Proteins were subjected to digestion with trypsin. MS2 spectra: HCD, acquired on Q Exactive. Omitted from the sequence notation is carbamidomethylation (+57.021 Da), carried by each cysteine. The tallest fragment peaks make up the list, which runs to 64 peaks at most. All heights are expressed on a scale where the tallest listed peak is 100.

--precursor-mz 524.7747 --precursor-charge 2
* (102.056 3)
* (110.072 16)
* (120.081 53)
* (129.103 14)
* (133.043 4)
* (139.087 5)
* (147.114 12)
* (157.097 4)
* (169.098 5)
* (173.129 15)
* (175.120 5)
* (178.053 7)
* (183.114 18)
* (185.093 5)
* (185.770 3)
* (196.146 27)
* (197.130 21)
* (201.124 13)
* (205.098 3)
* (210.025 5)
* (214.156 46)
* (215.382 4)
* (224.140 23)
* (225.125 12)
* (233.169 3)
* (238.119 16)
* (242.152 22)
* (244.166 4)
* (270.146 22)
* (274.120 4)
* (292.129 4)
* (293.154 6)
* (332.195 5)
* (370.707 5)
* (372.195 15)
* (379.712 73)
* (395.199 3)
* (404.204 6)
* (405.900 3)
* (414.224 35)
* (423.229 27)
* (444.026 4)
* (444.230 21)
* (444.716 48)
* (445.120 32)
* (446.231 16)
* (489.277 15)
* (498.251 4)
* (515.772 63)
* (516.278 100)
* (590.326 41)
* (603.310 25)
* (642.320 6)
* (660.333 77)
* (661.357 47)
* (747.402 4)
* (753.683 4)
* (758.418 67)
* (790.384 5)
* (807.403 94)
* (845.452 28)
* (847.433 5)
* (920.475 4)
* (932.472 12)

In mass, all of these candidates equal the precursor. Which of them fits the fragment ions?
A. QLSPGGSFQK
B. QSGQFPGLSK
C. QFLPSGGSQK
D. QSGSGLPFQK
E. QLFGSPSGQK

Candidate E. Matches among the b and y ions: 5 for A, 2 for B, 3 for C, 2 for D and 9 for E.

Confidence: 99%
Ion assignments:
120.081: immonium F
129.103: y1-H2O
147.114: y1
157.097: SP-CO internal
185.093: SP internal
205.098: FG internal
214.156: a2
224.140: b2-H2O
225.125: b2-NH3
242.152: b2
274.120: FGS-H2O internal
292.129: FGS internal
293.154: y6-H2O++
332.195: y3
372.195: b3-NH3
395.199: y8-H2O++
404.204: y8++
515.772: p-H2O++
516.278: y5
603.310: y6
642.320: y7-H2O
660.333: y7
790.384: y8-NH3
807.403: y8
920.475: y9